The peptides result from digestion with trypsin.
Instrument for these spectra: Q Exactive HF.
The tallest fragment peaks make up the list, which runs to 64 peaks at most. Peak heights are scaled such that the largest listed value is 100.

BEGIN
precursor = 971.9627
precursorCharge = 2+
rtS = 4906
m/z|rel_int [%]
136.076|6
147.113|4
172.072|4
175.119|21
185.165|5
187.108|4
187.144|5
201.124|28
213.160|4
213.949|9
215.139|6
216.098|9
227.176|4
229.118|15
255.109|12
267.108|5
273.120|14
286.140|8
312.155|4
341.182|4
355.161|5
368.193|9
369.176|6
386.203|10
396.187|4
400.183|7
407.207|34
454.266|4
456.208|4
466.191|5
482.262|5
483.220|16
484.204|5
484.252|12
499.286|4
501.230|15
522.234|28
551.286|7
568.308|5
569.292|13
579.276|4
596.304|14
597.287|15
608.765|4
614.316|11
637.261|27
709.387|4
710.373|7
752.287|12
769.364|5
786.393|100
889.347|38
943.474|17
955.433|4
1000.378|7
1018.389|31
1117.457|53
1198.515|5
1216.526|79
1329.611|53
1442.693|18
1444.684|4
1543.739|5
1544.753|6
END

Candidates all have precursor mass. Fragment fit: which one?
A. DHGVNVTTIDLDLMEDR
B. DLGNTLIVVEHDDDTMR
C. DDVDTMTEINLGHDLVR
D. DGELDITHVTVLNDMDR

The answer is B. b and y ions that find a matching peak: 1 for A, 18 for B, 1 for C and 1 for D.

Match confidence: confident
Annotated peaks:
mz,ion
1216.526,y10
1117.457,y9
1329.611,y11
889.347,y7
407.207,y3
1018.389,y8
201.124,a2
522.234,y4
637.261,y5
175.119,y1
1442.693,y12
483.220,b5-H2O
501.230,b5
597.287,b6-NH3
229.118,b2
273.120,internal-GNT
596.304,b6-H2O
752.287,y6
255.109,internal-GNT-H2O
614.316,b6
386.203,internal-LGNT
216.098,internal-NT
286.140,b3
710.373,b7-NH3
1000.378,y8-H2O
400.183,b4
1544.753,y13 isotope
215.139,internal-TL
1543.739,y13
187.144,internal-TL-CO
267.108,internal-EH
484.204,b5-NH3
1198.515,y10-H2O
185.165,internal-IV-CO
213.160,internal-IV
608.765,y10++
709.387,b7-H2O
172.072,internal-GN
227.176,internal-LI